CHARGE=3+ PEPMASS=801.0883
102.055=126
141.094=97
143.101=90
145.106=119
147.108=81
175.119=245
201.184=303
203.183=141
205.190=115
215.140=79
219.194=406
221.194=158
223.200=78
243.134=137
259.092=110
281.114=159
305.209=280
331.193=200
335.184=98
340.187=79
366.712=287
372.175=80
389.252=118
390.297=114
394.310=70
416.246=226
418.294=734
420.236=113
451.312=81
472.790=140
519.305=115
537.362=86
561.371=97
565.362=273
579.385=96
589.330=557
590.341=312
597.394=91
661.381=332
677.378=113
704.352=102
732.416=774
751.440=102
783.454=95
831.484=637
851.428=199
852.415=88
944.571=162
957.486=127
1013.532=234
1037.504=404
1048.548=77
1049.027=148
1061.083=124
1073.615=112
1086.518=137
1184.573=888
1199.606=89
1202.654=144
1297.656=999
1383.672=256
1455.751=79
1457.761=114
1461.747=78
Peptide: (itraq8)-DVAAAVLEELEK(itraq8)DEFD [very strong]
Molecular formula: C92[13C]14H169N23[15N]2O37
Monoisotopic mass: 2400.2522 Da
Precursor mass error: -3.8 ppm
Matched intensity: 30%
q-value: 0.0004
Stretches of unproven order: K12-E14, F15-D16
Peak labels: {"281.114": "y(2)", "957.486": "y(5)", "1086.518": "y(6)", "1199.606": "y(7)", "420.236": "b(1)", "519.305": "b(2)", "590.341": "b(3)", "661.381": "b(4)", "732.416": "b(5)", "831.484": "b(6)", "944.571": "b(7)", "1073.615": "b(8)", "1202.654": "b(9)", "1061.083": "b(14)++", "372.175": "internal-LEE", "677.378": "internal-EK(itraq8)D", "102.055": "immonium E", "305.209": "tag ion"}

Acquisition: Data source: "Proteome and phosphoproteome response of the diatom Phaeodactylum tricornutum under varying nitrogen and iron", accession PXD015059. Sample species: Phaeodactylum tricornutum. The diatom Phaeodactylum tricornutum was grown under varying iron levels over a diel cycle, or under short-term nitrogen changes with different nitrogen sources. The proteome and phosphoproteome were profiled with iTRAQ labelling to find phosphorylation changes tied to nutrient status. Recorded for this sample: material: cells. Protein digestion was performed with trypsin. The instrument in this experiment was LTQ Orbitrap Velos.